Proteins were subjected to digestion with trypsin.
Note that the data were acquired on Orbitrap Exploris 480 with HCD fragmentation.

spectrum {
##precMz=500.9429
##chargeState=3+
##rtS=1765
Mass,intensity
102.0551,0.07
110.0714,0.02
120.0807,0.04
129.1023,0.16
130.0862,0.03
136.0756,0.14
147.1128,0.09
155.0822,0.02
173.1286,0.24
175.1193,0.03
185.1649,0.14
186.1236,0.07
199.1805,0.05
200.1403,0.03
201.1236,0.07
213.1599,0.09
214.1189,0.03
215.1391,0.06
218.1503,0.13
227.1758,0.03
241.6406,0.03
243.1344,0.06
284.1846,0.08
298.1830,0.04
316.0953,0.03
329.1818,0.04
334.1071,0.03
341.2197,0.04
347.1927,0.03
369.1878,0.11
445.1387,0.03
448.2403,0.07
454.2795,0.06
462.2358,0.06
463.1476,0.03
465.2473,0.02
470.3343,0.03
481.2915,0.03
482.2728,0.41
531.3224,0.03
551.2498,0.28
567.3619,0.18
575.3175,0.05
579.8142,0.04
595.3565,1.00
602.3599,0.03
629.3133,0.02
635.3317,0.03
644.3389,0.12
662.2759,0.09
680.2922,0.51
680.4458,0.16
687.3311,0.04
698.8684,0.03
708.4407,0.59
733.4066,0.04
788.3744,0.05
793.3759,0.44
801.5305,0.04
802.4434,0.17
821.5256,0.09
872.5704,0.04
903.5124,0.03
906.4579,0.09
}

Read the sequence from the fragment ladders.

Neutral precursor mass: 1499.807 Da, from m/z 500.9429 at charge 3+.

The y ions, taken from the C-terminus, build up from water plus a proton (19.018):
y1 147.1128: +128.0950 = K
y2 218.1503: +71.0375 = A
y3 347.1927: +129.0424 = E
y4 448.2403: +101.0476 = T
y5 551.2498: +103.0095 = C
y6 680.2922: +129.0424 = E
y7 793.3759: +113.0837 = L/I
y8 906.4579: +113.0820 = L/I
Gap from the last y ion to MH+: 594.36 = residues left unassigned

The b series goes from the N-terminus, and its starting value is a proton (1.007):
b? 369.1878: +368.1805 = residues left unassigned
b? 482.2728: +113.0850 = L/I
b? 595.3565: +113.0837 = L/I
b? 708.4407: +113.0842 = L/I
b? 821.5256: +113.0849 = L/I

Partial sequence: [gap 368.1805]LLLLECTEAK. Leu and Ile weigh the same, so both are written L.

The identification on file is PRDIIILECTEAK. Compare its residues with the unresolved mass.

368.1805 = PRD (calculated 368.181)
Its calculated mass is 1499.802 Da, and the precursor gives 1499.807.

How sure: 0.99
Annotated peaks: 102.0551 immonium E | 129.1023 y1-H2O | 130.0862 y1-NH3 | 147.1128 y1 | 199.1805 II-CO internal | 200.1403 y2-H2O | 201.1236 y2-NH3 | 215.1391 LE-CO internal | 218.1503 y2 | 227.1758 II internal | 241.6406 b4++ | 243.1344 LE internal | 298.1830 b5++ | 316.0953 ECT-H2O internal | 329.1818 y3-H2O | 334.1071 ECT internal | 347.1927 y3 | 369.1878 b3 | 448.2403 y4 | 454.2795 a4 | 463.1476 ECTE internal | 465.2473 b4-NH3 | 482.2728 b4 | 551.2498 y5 | 567.3619 a5 | 595.3565 b5 | 662.2759 y6-H2O | 680.2922 y6 | 680.4458 a6 | 708.4407 b6 | 793.3759 y7 | 821.5256 b7 | 906.4579 y8